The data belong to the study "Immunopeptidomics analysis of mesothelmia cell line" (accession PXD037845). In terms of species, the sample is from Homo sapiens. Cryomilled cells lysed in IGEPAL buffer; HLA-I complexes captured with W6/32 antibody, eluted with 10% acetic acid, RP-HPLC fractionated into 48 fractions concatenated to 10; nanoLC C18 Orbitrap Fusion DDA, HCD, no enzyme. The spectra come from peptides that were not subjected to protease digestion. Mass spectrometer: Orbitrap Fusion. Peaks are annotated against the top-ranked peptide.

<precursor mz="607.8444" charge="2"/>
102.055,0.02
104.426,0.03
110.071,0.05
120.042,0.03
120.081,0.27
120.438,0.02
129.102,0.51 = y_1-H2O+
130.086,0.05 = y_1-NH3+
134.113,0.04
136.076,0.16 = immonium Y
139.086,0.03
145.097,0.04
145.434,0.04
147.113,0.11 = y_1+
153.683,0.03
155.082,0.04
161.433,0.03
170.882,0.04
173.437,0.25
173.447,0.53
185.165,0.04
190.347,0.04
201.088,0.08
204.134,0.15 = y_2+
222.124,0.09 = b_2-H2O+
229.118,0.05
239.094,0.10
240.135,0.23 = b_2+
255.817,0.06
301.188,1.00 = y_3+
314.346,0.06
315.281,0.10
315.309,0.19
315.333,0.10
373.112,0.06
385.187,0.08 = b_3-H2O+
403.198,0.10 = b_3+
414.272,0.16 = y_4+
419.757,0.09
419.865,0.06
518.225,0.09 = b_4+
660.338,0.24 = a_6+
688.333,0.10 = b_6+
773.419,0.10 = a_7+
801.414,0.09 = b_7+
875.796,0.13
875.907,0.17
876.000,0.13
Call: [Gln->pyro-Glu]-QKYDGIILPGK (99%)
Molecular formula: C57H91N13O16 | Calculated mass: 1213.6707 Da | Intensity explained: 53% | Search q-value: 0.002 | Taxon: Homo sapiens | Neutral mass: 1213.674 Da